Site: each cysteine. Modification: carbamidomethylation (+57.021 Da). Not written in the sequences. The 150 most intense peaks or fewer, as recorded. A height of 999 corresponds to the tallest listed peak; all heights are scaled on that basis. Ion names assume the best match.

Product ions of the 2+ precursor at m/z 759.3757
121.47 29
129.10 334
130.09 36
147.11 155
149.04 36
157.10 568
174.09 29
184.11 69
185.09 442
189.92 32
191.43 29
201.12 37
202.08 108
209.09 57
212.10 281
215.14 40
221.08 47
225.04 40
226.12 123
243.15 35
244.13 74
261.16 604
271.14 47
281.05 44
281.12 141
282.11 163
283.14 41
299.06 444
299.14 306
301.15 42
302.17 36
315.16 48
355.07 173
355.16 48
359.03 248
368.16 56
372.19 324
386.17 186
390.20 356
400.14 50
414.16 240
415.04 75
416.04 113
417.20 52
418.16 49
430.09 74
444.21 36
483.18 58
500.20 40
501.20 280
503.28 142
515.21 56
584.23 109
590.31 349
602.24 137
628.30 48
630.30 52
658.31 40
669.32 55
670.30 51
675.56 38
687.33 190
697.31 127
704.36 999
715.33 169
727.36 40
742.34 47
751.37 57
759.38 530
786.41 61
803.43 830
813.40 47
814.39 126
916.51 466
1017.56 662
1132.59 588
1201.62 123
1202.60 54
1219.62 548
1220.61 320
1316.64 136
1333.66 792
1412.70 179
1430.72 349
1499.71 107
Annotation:
147.11 y1 +K
261.16 y2 +N
390.20 y3 +E
503.28 y4 +I
590.31 y5 +S
704.36 y6 +N
803.43 y7 +V
916.51 y8 +L
1017.56 y9 +T
1132.59 y10 +D
1219.62 y11 +S
1333.66 y12 +N
1430.72 y13 +P
185.09 b2 +SP
299.14 b3 +N
386.17 b4 +S
501.20 b5 +D
602.24 b6 +T
715.33 b7 +L
814.39 b8 +V
129.10 y1-H2O
130.09 y1-NH3
243.15 y2-H2O
244.13 y2-NH3
372.19 y3-H2O
687.33 y6-NH3
786.41 y7-NH3
1316.64 y12-NH3
1412.70 y13-H2O
281.12 b3-H2O
282.11 b3-NH3
368.16 b4-H2O
483.18 b5-H2O
584.23 b6-H2O
697.31 b7-H2O
157.10 a2
271.14 a3
174.09 int NS-CO
184.11 int PN-CO
201.12 int SI
202.08 int NS
212.10 int PN
215.14 int TL
315.16 int NSI
414.16 int PNSD
417.20 int SDTL
418.16 int NSDT
444.21 int NSIE
515.21 int PNSDT
First choice: SPNSDTLVNSIENK (near certain, 99%)
Elemental formula: C62H104N18O26
Precursor error: -0.0 ppm
Matched intensity: 78%
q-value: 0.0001
From protein: RNA exonuclease 4 (LOC113492267, A0A7E5VB45)
Taxon: Trichoplusia ni
Observed mass: 1516.737 Da
Order not shown by the fragments: none

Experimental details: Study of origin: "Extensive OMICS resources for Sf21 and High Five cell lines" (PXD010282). Species listed for the study: Spodoptera frugiperda and Trichoplusia ni. Recorded for this sample: strain: High Five; material: cells; extract: tryptic peptides, high pH reversed-phase prefractionated; method: MaxQuant Andromeda peak list, HCD FTMS. Proteolytic enzyme: trypsin. Fragment m/z values are singly charged equivalents where a charge could be assigned, and as recorded otherwise.